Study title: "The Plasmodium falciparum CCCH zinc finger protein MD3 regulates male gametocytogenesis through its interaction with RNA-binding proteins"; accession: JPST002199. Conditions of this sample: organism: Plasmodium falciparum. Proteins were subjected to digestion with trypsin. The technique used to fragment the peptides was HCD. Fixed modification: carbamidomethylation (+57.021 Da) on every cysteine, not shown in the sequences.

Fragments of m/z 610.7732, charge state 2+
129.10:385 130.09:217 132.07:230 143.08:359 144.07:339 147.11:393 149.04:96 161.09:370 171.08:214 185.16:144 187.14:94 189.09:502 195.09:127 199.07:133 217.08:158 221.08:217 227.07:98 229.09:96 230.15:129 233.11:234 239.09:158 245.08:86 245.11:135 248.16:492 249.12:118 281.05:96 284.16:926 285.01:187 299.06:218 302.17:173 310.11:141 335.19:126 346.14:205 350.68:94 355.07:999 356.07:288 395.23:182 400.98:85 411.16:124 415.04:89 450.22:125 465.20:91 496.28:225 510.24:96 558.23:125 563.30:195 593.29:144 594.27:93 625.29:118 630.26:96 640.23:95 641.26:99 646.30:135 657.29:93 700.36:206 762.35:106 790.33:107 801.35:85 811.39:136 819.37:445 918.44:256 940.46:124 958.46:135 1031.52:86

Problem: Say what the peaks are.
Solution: 147.11 is y1 +K, 248.16 is y2 +T, 335.19 is y3 +S, 450.22 is y4 +D, 563.30 is y5 +I, 700.36 is y6 +H, 350.68 is y6^2, 245.08 is b2 +ED, 129.10 is y1-H2O, 130.09 is y1-NH3, 230.15 is y2-H2O, 958.46 is y8-H2O, 227.07 is b2-H2O, 640.23 is b5-H2O, 217.08 is a2

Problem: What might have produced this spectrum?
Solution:
1. EDEFHIDSTK, very high, 99%

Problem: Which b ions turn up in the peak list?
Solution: b2.